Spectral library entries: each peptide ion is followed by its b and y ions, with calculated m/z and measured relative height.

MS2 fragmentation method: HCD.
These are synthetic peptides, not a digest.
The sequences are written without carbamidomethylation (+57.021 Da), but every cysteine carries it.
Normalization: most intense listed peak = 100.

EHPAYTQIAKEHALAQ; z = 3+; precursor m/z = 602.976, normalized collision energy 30
147.0764: I = 27 (y1);
218.1135: I = 19 (y2);
267.1088: I = 100 (b2);
331.1976: I = 3 (y3);
350.1585: I = 1 (b6^2);
364.1616: I = 2 (b3);
402.2347: I = 2 (y4);
414.1878: I = 2 (b7^2);
435.1987: I = 3 (b4);
470.7298: I = 2 (b8^2);
490.7798: I = 1 (y9^2);
506.2484: I = 1 (b9^2);
539.2936: I = 4 (y5);
570.2958: I = 4 (b10^2);
598.2620: I = 4 (b5);
605.3329: I = 2 (y11^2);
668.3362: I = 1 (y6);
686.8646: I = 3 (y12^2);
699.3097: I = 3 (b6);
703.3466: I = 5 (b12^2);
722.3832: I = 5 (y13^2);
738.8651: I = 10 (b13^2);
770.9095: I = 45 (y14^2);
795.4072: I = 4 (b14^2);
796.4312: I = 6 (y7);
827.3682: I = 7 (b7);
830.9257: I = 5 (b15^2);
867.4683: I = 11 (y8);
940.4523: I = 2 (b8);
980.5524: I = 4 (y9);
1011.4894: I = 1 (b9);
1108.6110: I = 1 (y10);
1139.5844: I = 3 (b10);
1209.6586: I = 3 (y11);
1372.7219: I = 1 (y12)

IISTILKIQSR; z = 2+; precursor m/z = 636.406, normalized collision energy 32
175.1190: I = 19 (y1);
227.1754: I = 35 (b2);
262.1510: I = 6 (y2);
314.2074: I = 6 (b3);
372.7400: I = 5 (y6^2);
390.2096: I = 11 (y3);
415.2551: I = 16 (b4);
429.2820: I = 8 (y7^2);
479.8058: I = 15 (y8^2);
503.2936: I = 34 (y4);
523.3218: I = 61 (y9^2);
528.3392: I = 6 (b5);
579.8639: I = 22 (y10^2);
631.3886: I = 39 (y5);
744.4727: I = 60 (y6);
857.5567: I = 21 (y7);
958.6044: I = 16 (y8);
1045.6365: I = 100 (y9);
1158.7205: I = 6 (y10)

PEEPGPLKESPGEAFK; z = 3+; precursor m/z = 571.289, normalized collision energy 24
147.1128: I = 24 (y1);
227.1026: I = 44 (b2);
294.1812: I = 13 (y2);
324.6712: I = 8 (y6^2);
356.1452: I = 50 (b3);
365.2183: I = 17 (y3);
489.2505: I = 19 (b9^2);
494.2609: I = 7 (y4);
496.7560: I = 12 (y9^2);
510.2195: I = 12 (b5);
532.7666: I = 20 (b10^2);
551.2824: I = 3 (y5);
601.8244: I = 5 (y11^2);
630.3351: I = 7 (y12^2);
648.3351: I = 22 (y6);
674.3250: I = 9 (b13^2);
678.8615: I = 100 (y13^2);
709.8436: I = 11 (b14^2);
720.3563: I = 20 (b7);
735.3672: I = 27 (y7);
743.3828: I = 56 (y14^2);
783.3777: I = 6 (b15^2);
807.9041: I = 39 (y15^2);
864.4098: I = 24 (y8);
992.5048: I = 6 (y9)

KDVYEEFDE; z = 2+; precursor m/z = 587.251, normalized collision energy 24
148.0604: I = 91 (y1);
244.1292: I = 8 (b2);
263.0874: I = 100 (y2);
343.1976: I = 27 (b3);
382.6767: I = 2 (b6^2);
410.1558: I = 24 (y3);
456.2109: I = 1 (b7^2);
506.2609: I = 27 (b4);
513.7244: I = 6 (b8^2);
539.1984: I = 14 (y4);
635.3035: I = 35 (b5);
668.2410: I = 7 (y5);
764.3461: I = 63 (b6);
831.3043: I = 7 (y6);
911.4146: I = 68 (b7);
1026.4415: I = 77 (b8)

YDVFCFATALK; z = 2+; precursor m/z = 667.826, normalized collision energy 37
147.1128: I = 14 (y1);
260.1969: I = 14 (y2);
279.0975: I = 100 (b2);
331.2340: I = 16 (y3);
378.1660: I = 12 (b3);
405.7126: I = 1 (y7^2);
432.2816: I = 24 (y4);
503.3188: I = 15 (y5);
525.2344: I = 1 (b4);
650.3872: I = 16 (y6);
685.2650: I = 1 (b5);
810.4178: I = 21 (y7);
957.4863: I = 17 (y8);
1056.5547: I = 4 (y9);
1171.5817: I = 3 (y10)

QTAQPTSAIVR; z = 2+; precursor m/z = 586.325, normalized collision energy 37
175.1190: I = 14 (y1);
230.1135: I = 9 (b2);
274.1874: I = 3 (y2);
301.1506: I = 11 (b3);
372.2242: I = 3 (y7^2);
387.2714: I = 3 (y3);
429.2092: I = 1 (b4);
458.3085: I = 4 (y4);
545.3406: I = 8 (y5);
646.3882: I = 10 (y6);
743.4410: I = 100 (y7);
871.4996: I = 16 (y8);
942.5367: I = 28 (y9);
997.5313: I = 1 (b10);
1043.5844: I = 4 (y10)

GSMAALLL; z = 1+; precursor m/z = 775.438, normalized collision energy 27
132.1019: I = 1 (y1);
245.1860: I = 10 (y2);
276.1013: I = 9 (b3);
347.1384: I = 25 (b4);
358.2700: I = 4 (y3);
418.1755: I = 76 (b5);
429.3072: I = 2 (y4);
531.2595: I = 100 (b6);
644.3436: I = 32 (b7)

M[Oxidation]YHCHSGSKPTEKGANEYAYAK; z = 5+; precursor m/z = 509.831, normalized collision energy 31
147.1128: I = 42 (y1);
218.1499: I = 38 (y2);
308.1605: I = 12 (y5^2);
381.2133: I = 43 (y3);
452.2504: I = 100 (y4);
481.2368: I = 26 (y13^3);
557.7800: I = 11 (y10^2);
563.2487: I = 17 (b15^3);
600.9636: I = 10 (y17^3);
615.3137: I = 56 (y5);
622.3013: I = 8 (y11^2);
644.2772: I = 8 (b17^3);
672.8251: I = 25 (y12^2);
721.3515: I = 20 (y13^2);
744.3563: I = 20 (y6);
828.9150: I = 8 (y15^2);
986.4578: I = 8 (y9)

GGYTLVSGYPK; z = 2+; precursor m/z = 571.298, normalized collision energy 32
115.0502: I = 2 (b2);
147.1128: I = 7 (y1);
244.1656: I = 100 (y2);
278.1135: I = 16 (b3);
325.6790: I = 1 (y6^2);
379.1612: I = 17 (b4);
382.2211: I = 1 (y7^2);
407.2289: I = 8 (y3);
432.7449: I = 1 (y8^2);
464.2504: I = 22 (y4);
492.2453: I = 5 (b5);
514.2766: I = 1 (y9^2);
551.2824: I = 53 (y5);
591.3137: I = 1 (b6);
650.3508: I = 75 (y6);
678.3457: I = 1 (b7);
735.3672: I = 1 (b8);
763.4349: I = 40 (y7);
864.4825: I = 36 (y8);
898.4305: I = 1 (b9);
1027.5459: I = 1 (y9)

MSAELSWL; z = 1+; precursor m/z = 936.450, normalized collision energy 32
219.0798: I = 43 (b2);
290.1169: I = 58 (b3);
318.1812: I = 44 (y2);
405.2133: I = 10 (y3);
419.1595: I = 100 (b4);
532.2435: I = 17 (b5);
619.2756: I = 17 (b6)

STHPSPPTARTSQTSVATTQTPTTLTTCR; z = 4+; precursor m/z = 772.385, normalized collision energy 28
175.1190: I = 6 (y1);
212.1030: I = 6 (b4^2);
326.1459: I = 33 (b3);
436.1973: I = 12 (y3);
475.2422: I = 39 (y8^2);
510.2307: I = 7 (b5);
516.7647: I = 8 (b10^2);
525.7661: I = 13 (y9^2);
537.2449: I = 20 (y4);
650.3290: I = 14 (y5);
713.3539: I = 14 (b21^3);
751.3767: I = 22 (y6);
768.8737: I = 24 (b15^2);
818.4079: I = 32 (b16^2);
819.4118: I = 11 (y15^2);
852.4244: I = 22 (y7);
853.9265: I = 34 (b17^2);
904.4503: I = 18 (b18^2);
918.1298: I = 5 (b27^3);
949.4772: I = 100 (y8);
954.9741: I = 7 (b19^2);
977.4810: I = 5 (y18^2);
1019.0034: I = 8 (b20^2);
1050.5248: I = 21 (y9);
1069.5272: I = 8 (b21^2)

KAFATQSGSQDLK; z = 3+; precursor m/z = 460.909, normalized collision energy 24
147.1128: I = 14 (y1);
260.1499: I = 7 (b5^2);
260.1969: I = 28 (y2);
324.1716: I = 11 (y6^2);
324.1792: I = 11 (b6^2);
347.2078: I = 8 (b3);
367.6876: I = 7 (y7^2);
367.6952: I = 7 (b7^2);
375.2238: I = 7 (y3);
418.2449: I = 29 (b4);
431.7169: I = 8 (y8^2);
503.2824: I = 14 (y4);
519.2925: I = 30 (b5);
590.3144: I = 24 (y5);
647.3359: I = 67 (y6);
647.3511: I = 67 (b6);
734.3679: I = 100 (y7)

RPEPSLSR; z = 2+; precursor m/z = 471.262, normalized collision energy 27
175.1190: I = 53 (y1);
254.1611: I = 33 (b2);
262.1510: I = 2 (y2);
383.2037: I = 69 (b3);
384.2060: I = 13 (b7^2);
393.2112: I = 13 (y7^2);
559.3198: I = 100 (y5);
567.2885: I = 14 (b5);
680.3726: I = 34 (b6);
688.3624: I = 24 (y6);
767.4046: I = 50 (b7);
785.4152: I = 99 (y7)

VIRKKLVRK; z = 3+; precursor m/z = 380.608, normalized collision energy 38
402.2823: I = 62 (y3);
515.3664: I = 100 (y4);
520.8744: I = 89 (y8^2);
625.4508: I = 44 (b5);
643.4614: I = 45 (y5)